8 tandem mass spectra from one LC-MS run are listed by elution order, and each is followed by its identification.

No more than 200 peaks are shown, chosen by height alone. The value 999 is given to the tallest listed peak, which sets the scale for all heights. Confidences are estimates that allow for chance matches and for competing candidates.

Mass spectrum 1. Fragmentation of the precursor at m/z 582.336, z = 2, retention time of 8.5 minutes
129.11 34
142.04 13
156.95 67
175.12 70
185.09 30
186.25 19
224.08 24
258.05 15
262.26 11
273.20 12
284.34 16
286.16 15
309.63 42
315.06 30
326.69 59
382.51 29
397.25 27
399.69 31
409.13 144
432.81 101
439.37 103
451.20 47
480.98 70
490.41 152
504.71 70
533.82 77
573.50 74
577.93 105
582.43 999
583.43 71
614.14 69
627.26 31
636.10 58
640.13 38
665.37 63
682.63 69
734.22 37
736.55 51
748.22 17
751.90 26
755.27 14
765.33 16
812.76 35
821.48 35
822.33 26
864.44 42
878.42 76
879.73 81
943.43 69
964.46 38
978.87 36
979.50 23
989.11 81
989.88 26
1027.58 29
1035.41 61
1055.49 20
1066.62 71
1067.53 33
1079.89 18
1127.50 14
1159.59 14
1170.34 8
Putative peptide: PSTGGVKKPHR (prob. 0.99)
Modified residues: none | Backbone bonds with an ion: 8 of 10 | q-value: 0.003 | Protein: Histone H3.3 (Q6PI79) | Precursor neutral mass: 1162.657 Da
Labelled peaks:
490.41 y9++
409.13 y3
533.82 y10++
878.42 y8
573.50 p-H2O++
1066.62 y10
175.12 y1
665.37 y5
821.48 y7
1067.53 y10 iso1
627.26 b7
185.09 b2
315.06 a4
979.50 y9
258.05 a3
286.16 b3
755.27 b8

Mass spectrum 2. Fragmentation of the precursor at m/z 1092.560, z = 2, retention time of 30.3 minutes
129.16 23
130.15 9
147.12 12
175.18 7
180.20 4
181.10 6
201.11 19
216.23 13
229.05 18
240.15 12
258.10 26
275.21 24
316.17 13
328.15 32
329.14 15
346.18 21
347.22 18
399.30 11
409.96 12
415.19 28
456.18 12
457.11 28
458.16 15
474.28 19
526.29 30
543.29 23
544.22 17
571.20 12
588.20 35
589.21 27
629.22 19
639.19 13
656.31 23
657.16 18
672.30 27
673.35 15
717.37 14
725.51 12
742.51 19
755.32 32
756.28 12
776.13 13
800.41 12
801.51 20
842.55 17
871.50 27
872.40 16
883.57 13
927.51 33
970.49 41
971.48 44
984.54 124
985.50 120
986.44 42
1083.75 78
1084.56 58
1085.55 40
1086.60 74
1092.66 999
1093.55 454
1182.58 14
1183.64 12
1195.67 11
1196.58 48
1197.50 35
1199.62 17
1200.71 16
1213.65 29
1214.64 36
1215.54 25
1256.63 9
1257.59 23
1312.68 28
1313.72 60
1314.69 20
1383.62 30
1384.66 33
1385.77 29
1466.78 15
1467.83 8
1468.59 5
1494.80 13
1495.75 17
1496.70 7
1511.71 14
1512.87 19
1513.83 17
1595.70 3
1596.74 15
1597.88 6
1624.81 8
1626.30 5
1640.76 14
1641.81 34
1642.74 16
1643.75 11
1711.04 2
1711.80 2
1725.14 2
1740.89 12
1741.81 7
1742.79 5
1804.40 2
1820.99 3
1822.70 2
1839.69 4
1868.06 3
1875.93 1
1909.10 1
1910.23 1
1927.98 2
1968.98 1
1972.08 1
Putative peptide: KSPMVEQAVQTGPLENQAQK selected as M+1 (prob. 0.85) / KSPMVEQ(+0.98)AVQTGPLENQAQK (prob. 0.10)
A deamidated peptide is hard to tell from a heavier isotope of the unmodified one.
Modified residues: none | Backbone bonds with an ion: 15 of 19 | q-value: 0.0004 | Precursor neutral mass: 2183.105 Da (M+1 peak)
Labelled peaks, taking the likeliest candidate:
984.54 y9
1196.58 y11-NH3
970.49 b9
1085.55 y10
1197.50 y11-NH3 iso1
588.20 y5
927.51 y8
1384.66 y13 iso1
328.15 y3-H2O
1383.62 y13
526.29 b5-NH3
1213.65 y11
1312.68 y12
871.50 b8
672.30 b6
258.10 y2-NH3
275.21 y2
543.29 b5
346.18 y3
474.28 y4
1199.62 b11
872.40 b8 iso1
673.35 b6 iso1
1466.78 b14
717.37 y6
1182.58 b11-NH3
1511.71 y14
1640.76 y15
216.23 b2
147.12 y1
800.41 b7
1183.64 b11-NH3 iso1
456.18 y4-H2O
571.20 y5-NH3
1256.63 b12
1467.83 b14 iso1
1595.70 b15
1820.99 b17-NH3

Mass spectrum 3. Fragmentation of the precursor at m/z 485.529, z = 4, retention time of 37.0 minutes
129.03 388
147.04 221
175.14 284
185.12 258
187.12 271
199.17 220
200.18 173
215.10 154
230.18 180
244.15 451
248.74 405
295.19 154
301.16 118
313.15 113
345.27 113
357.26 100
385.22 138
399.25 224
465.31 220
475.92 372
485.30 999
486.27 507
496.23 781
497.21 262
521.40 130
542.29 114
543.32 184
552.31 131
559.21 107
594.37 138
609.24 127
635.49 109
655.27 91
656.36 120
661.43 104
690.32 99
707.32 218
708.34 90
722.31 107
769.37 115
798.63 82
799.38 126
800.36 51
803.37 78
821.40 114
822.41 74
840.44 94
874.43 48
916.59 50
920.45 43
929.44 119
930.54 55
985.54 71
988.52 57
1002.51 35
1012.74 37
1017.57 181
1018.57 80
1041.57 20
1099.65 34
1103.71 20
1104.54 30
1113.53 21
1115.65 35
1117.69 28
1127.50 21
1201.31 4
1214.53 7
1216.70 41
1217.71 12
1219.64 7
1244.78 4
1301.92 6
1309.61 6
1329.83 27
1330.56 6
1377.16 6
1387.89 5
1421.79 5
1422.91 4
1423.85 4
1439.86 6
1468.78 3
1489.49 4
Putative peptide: LTQAIQEHPVVLLPSHR selected as M+1 (prob. 0.99)
Modified residues: none | Backbone bonds with an ion: 11 of 16 | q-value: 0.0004 | Precursor neutral mass: 1938.087 Da (M+1 peak)
Labelled peaks:
496.23 y4
248.74 y4++
175.14 y1
187.12 a2
497.21 y4 iso1
399.25 y3
1017.57 y9
215.10 b2
295.19 y2-NH3
656.36 b12-H2O++
821.40 y7
559.21 b10++
722.31 y6
655.27 b6
798.63 y14++
803.37 y7-H2O
822.41 y7 iso1
920.45 y8
1216.70 b11
1099.65 b10-H2O
1117.69 b10
1329.83 b12
1217.71 b11 iso1

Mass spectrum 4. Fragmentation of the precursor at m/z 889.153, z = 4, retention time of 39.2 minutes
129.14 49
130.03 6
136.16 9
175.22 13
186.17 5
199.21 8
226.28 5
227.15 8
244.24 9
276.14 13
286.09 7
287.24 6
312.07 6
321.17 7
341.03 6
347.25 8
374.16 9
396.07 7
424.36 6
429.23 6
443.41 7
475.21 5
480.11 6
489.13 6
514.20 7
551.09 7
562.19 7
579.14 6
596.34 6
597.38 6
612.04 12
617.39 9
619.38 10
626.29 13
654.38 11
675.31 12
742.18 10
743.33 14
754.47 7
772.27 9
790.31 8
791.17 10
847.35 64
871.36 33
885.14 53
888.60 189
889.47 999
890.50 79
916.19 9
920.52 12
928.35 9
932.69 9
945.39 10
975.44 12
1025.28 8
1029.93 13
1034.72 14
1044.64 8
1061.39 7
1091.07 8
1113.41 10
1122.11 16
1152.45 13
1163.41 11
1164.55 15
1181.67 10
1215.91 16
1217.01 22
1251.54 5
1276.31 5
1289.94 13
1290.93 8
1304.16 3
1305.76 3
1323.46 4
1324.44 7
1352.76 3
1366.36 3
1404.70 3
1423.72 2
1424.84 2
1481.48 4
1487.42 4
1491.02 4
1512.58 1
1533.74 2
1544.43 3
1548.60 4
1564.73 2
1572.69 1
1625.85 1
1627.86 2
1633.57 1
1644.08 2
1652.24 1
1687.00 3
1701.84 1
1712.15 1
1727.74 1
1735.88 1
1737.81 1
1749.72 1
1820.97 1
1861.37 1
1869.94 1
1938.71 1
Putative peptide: ERPGLGAESSEHGTGGNVMSNYEAFKPSGGAMGDR selected as M+1 (prob. 0.90)
Modified residues: none | Backbone bonds with an ion: 14 of 34 | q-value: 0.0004 | Precursor neutral mass: 3552.583 Da (M+1 peak)
Labelled peaks:
847.35 y9
1215.91 b24++
1034.72 b21++
1289.94 b25++
1152.45 y23++
175.22 y1
975.44 y10
654.38 b13++
1113.41 b11
136.16 Y immonium
347.25 y3
1044.64 y20++
286.09 b2
597.38 y12++
341.03 b7++
424.36 y9++
1305.76 y13-NH3
1735.88 b18

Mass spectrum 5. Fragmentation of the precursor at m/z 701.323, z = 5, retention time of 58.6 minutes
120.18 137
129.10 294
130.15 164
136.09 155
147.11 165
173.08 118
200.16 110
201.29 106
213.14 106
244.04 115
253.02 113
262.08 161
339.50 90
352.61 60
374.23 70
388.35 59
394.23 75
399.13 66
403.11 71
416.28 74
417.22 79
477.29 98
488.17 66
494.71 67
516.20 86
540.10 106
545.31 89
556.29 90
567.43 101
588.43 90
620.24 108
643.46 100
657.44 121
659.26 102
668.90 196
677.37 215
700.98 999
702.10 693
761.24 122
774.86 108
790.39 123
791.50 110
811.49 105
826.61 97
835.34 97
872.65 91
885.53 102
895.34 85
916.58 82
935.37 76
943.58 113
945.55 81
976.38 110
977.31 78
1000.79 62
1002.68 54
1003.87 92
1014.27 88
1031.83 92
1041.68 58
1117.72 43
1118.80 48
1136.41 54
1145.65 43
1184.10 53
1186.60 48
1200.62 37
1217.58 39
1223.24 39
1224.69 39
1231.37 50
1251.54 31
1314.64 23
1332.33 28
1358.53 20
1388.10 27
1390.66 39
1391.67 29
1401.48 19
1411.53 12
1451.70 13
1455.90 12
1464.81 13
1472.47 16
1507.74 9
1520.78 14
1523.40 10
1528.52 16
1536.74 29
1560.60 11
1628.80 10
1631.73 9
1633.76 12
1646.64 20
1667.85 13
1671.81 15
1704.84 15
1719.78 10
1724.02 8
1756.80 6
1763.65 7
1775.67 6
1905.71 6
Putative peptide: FGTEELFKDEATEGGENKEGEDISVIHYDDK selected as M+1 (prob. 0.90)
Modified residues: none | Backbone bonds with an ion: 7 of 30 | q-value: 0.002 | Precursor neutral mass: 3501.579 Da (M+1 peak)
Labelled peaks:
129.10 y1-H2O
677.37 y5 or b6
147.11 y1
262.08 y2
136.09 Y immonium
120.18 F immonium
790.39 y6
976.38 y8
540.10 y4
659.26 b6-H2O or y5-H2O
339.50 y5++ or b6++
545.31 y9++
417.22 b4-H2O
977.31 y8 iso1
935.37 b8-NH3
1186.60 y10-H2O
1390.66 y12
1536.74 b14-H2O
1391.67 y12 iso1

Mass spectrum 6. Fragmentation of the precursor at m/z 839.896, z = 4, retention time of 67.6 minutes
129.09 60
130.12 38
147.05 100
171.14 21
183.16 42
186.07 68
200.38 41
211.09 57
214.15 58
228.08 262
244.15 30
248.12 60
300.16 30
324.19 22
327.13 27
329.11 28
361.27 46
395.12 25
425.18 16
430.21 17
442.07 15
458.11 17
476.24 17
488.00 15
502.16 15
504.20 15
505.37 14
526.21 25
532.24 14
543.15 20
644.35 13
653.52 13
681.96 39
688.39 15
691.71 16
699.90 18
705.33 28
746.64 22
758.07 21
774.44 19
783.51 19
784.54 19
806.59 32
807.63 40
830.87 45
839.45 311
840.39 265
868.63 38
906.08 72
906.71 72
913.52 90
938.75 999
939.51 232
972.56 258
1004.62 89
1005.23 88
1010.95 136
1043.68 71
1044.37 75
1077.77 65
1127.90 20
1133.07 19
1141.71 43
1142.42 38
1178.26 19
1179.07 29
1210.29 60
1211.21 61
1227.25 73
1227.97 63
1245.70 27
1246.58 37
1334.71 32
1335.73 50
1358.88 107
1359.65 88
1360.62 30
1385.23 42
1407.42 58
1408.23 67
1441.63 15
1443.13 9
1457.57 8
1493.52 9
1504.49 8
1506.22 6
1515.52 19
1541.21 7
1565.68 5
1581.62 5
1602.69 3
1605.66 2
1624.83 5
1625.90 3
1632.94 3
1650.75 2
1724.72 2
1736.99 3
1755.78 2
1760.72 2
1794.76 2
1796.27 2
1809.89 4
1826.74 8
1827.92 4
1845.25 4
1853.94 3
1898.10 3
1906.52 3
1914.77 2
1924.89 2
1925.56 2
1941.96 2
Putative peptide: INVDTPPEAHQNVDFGGSDRWWEQTDLTK selected as M+1 (prob. 0.90)
Modified residues: none | Backbone bonds with an ion: 15 of 28 | Protein: Leucine-rich repeat-containing protein 40 (lrrc40, Q6GPJ5) | Precursor neutral mass: 3355.555 Da (M+1 peak)
Labelled peaks:
938.75 y24+++
228.08 b2
972.56 y25+++
1358.88 y23++
147.05 y1
913.52 y15++
1004.62 y26-H2O+++
1043.68 y27+++
1077.77 y18++
129.09 y1-H2O
248.12 y2
1210.29 y20++
1407.42 y24++
211.09 b2-NH3
361.27 y3
1141.71 y19++
681.96 y10++
705.33 y6
1245.70 y21++
327.13 b3
526.21 b5-NH3
543.15 b5

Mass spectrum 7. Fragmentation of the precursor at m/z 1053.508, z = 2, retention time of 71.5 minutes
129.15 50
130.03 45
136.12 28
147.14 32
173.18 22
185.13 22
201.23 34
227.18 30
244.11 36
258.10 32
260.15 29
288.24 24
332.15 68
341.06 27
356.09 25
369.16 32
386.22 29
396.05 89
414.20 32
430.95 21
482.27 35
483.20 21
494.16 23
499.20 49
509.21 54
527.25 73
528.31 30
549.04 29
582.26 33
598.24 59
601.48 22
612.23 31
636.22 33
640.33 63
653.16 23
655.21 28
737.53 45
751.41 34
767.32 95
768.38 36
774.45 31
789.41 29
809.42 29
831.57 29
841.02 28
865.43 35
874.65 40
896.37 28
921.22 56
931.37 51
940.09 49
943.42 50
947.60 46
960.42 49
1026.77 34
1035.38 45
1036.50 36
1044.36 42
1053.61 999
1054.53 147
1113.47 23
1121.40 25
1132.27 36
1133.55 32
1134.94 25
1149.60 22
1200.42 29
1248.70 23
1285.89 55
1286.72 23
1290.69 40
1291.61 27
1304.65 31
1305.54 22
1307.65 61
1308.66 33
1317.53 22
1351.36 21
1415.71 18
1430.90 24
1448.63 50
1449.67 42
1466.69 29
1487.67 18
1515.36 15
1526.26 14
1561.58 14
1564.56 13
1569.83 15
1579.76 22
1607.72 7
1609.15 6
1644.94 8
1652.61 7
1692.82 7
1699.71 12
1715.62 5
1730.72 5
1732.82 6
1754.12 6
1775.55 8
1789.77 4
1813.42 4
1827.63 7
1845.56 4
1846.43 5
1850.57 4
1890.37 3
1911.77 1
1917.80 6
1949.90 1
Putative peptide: EGGGLLIGAQAW(+31.99)HWSYSNK (prob. 0.85) / none of these (prob. 0.15)
Modified residues: dioxidation on W12 | Backbone bonds with an ion: 9 of 18 | Protein: TRPM8 channel-associated factor homolog (LOC108711268, A0A1L8GZZ1) | Precursor neutral mass: 2105.001 Da
Labelled peaks:
527.25 b6
640.33 b7
598.24 y5
921.22 y7
509.21 b6-H2O
129.15 y1-H2O
960.42 y17++
1044.36 p-H2O++
244.11 b3
414.20 b5
147.14 y1
528.31 b6 iso1
1466.69 y12
136.12 Y immonium
896.37 b10
1121.40 y8-H2O
494.16 y4-NH3
1579.76 y13
1561.58 y13-H2O
1827.63 b17-H2O
1692.82 y14
1730.72 a16

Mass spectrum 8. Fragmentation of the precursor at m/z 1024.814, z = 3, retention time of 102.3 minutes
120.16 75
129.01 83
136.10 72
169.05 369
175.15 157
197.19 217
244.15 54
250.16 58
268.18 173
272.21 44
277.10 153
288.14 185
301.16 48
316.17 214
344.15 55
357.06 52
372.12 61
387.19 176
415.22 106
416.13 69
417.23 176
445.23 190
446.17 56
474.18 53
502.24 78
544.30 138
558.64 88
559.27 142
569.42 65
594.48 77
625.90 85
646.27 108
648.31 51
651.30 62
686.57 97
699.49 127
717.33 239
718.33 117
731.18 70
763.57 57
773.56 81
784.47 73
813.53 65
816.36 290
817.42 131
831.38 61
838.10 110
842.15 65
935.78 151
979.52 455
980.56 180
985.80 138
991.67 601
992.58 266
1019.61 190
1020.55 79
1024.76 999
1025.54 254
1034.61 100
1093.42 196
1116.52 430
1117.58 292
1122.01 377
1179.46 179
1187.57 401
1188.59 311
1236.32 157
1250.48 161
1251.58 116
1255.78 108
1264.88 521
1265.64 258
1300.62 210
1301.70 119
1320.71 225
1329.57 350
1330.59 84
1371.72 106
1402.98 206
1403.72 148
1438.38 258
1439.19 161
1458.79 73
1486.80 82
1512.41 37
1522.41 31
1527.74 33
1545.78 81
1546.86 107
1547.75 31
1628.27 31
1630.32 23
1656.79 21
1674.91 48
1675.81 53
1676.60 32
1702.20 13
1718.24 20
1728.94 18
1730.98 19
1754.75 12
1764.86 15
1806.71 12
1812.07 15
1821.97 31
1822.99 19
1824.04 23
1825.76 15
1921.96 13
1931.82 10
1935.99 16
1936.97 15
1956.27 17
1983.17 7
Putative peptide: VPAFEGNDGFCLFESSAIAHYVANDELR selected as M+1 (prob. 0.95)
Modified residues: none | Backbone bonds with an ion: 26 of 27 | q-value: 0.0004 | Precursor neutral mass: 3071.420 Da (M+1 peak)
Labelled peaks:
991.67 y27+++
1264.88 y23++
979.52 y8
1116.52 y9
1187.57 y10
1122.01 y20++
169.05 a2
1329.57 y24++
1188.59 y10 iso1
1117.58 y9 iso1
816.36 y7
1438.38 y26++
717.33 y6
197.19 b2
1300.62 y11
1402.98 y25++
1093.42 y19++
1019.61 y18++
288.14 y2
980.56 y8 iso1
1179.46 y21++
387.19 a4
417.23 y3
268.18 b3
1250.48 b12
1236.32 y22++
175.15 y1
935.78 y25+++
559.27 y15+++ or y9++
544.30 b5
817.42 y7 iso1
1301.70 y11 iso1
718.33 y6 iso1
1251.58 b12 iso1
838.10 y15++
646.27 y5
1255.78 y23-H2O++
1371.72 y12
415.22 b4
686.57 y12++
625.90 b12++
1486.80 y27++
773.56 y14++
1545.78 y14
594.48 y10++
120.16 F immonium
1458.79 y13
136.10 Y immonium
569.42 b11++
250.16 b3-H2O
1675.81 y15 iso1
1674.91 y15
301.16 b6++
1527.74 y14-H2O
1821.97 y16
1656.79 y15-H2O
1822.99 y16 iso1
1754.75 b17-NH3

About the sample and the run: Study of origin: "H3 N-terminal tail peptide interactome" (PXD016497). Sampled organism(s): Xenopus laevis. The proteins had been digested by trypsin. Acquired on Orbitrap Fusion with HCD. MS2 resolution: low (0.5 m/z tolerance).